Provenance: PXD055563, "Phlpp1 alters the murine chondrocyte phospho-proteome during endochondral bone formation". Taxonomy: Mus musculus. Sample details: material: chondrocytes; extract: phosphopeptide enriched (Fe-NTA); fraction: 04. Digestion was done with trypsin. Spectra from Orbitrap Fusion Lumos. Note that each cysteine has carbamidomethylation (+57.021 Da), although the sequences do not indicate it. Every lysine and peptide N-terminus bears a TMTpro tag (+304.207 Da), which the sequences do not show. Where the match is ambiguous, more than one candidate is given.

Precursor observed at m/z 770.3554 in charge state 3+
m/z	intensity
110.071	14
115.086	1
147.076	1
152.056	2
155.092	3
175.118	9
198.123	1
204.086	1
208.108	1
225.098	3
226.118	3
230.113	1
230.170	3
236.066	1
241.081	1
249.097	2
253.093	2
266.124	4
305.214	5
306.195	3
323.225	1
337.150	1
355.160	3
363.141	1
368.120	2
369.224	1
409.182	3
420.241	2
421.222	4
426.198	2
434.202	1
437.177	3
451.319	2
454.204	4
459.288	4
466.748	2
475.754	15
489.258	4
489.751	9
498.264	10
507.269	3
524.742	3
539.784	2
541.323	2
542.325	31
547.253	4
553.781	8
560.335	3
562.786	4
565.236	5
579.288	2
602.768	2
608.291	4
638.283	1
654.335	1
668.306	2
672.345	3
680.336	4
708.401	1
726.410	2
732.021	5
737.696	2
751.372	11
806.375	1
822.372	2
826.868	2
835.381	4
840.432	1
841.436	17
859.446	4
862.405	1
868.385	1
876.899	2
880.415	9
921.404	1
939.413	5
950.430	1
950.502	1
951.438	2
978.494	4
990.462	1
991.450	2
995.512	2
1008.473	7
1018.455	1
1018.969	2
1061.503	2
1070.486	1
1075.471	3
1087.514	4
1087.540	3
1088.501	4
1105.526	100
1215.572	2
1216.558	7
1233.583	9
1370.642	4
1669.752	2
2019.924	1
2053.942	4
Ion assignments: H immonium at 110.07 | y1 at 175.12 | int(DH-CO) at 225.10 | y3^2 at 226.12 | int(TQ) at 230.11 | int(DH) at 253.09 | int(HQ) at 266.12 | cleaved tag at 305.21 | int(PQE-H2O) at 337.15 | int(PQE) at 355.16 | int(PQEA) at 426.20 | y3-NH3 at 434.20 | int(PSDH) at 437.18 | b2 at 459.29 | b7-H3PO4^2 at 489.75 | b3-H3PO4 at 542.33 | b8-H3PO4^2 at 553.78 | int(PSDHQ) at 565.24 | y4 at 579.29 | b8^2 at 602.77 | y10-H2O^2 at 608.29 | y5 at 680.34 | b5-H3PO4 at 726.41 | parent-H3PO4^3 at 737.70 | y6 at 751.37 | b5-H2O at 806.38 | y14-NH3^2 at 826.87 | y14^2 at 835.38 | b6-H3PO4 at 841.44 | y7-H2O at 862.41 | y15-H3PO4^2 at 876.90 | y7 at 880.42 | b6-H2O at 921.40 | b6 at 939.41 | b7-H3PO4 at 978.49 | y8-H2O at 990.46 | y8-NH3 at 991.45 | y8 at 1008.47 | y9-H2O at 1087.51 | y9-NH3 at 1088.50 | y9 at 1105.53 | y10-H2O at 1215.57 | y10-NH3 at 1216.56 | y10 at 1233.58 | y11 at 1370.64 | y14 at 1669.75
Hits:
1. PGT(+79.97)PSDHQPQEATQFER 99%
Chemical formula: C89[13C]7H147N26[15N]2O36P; Monoisotopic mass: 2308.0446 Da; Bond coverage: 12 of 16; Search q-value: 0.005; Source protein: GRB10-interacting GYF protein 2 (Gigyf2, Q6Y7W8); Residues the ladder does not order: P1-G2, P4-D6, F15-E16